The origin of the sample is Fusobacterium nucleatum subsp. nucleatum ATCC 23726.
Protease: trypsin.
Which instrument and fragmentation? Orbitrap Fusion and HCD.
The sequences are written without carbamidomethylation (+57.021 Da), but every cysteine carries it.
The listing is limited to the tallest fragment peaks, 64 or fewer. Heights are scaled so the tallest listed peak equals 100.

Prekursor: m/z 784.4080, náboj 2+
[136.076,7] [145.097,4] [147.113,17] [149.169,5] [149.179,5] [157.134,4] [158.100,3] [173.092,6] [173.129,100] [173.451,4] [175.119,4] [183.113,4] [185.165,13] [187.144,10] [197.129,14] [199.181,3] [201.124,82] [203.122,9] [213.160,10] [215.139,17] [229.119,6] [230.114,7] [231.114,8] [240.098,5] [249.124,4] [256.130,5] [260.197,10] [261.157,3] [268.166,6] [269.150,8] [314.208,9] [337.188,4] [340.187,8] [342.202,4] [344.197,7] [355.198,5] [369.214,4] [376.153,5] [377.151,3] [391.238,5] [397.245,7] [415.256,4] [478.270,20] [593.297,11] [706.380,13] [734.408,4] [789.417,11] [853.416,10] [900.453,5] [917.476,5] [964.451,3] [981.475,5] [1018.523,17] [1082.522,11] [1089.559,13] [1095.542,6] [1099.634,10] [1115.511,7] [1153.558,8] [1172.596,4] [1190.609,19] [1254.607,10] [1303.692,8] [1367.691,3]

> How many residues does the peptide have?
14 residues long.

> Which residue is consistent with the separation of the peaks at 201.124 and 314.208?
It works out to 113.084, which fits leucine or isoleucine (L/I) (residue mass 113.084).

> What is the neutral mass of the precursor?
Taking the proton mass 1.00728 off the m/z and then multiplying by 2 gives 1566.801 Da.

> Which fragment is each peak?
y1 +K = 147.11; y2 +I = 260.20; y3 +M = 391.24; y4 +S = 478.27; y5 +D = 593.30; y6 +L = 706.38; y7 +M(+15.99) = 853.42; y8 +Q = 981.48; y9 +T = 1082.52; y10 +A = 1153.56; y11 +T = 1254.61; y12 +I = 1367.69; b2 +TV = 201.12; b3 +I = 314.21; b4 +T = 415.26; y7-64 = 789.42; y8-64 = 917.48; y8-17 = 964.45; y9-64 = 1018.52; y10-64 = 1089.56; y11-64 = 1190.61; y12-64 = 1303.69; b2-18 = 183.11; b4-18 = 397.25; a2 = 173.13; internal TA-28 = 145.10; internal TA = 173.09; internal VI-28 = 185.17; internal IT-28 = 187.14; internal IT-18 = 197.13; internal VI = 213.16; internal IT = 215.14; internal LD = 229.12; internal TQ = 230.11; internal M(+15.99)LD = 376.15; internal TQM(+15.99) = 377.15

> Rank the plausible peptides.
#1 TVITATQM(+15.99)LDSMIK | 0.99

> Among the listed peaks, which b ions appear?
b2, b3 and b4.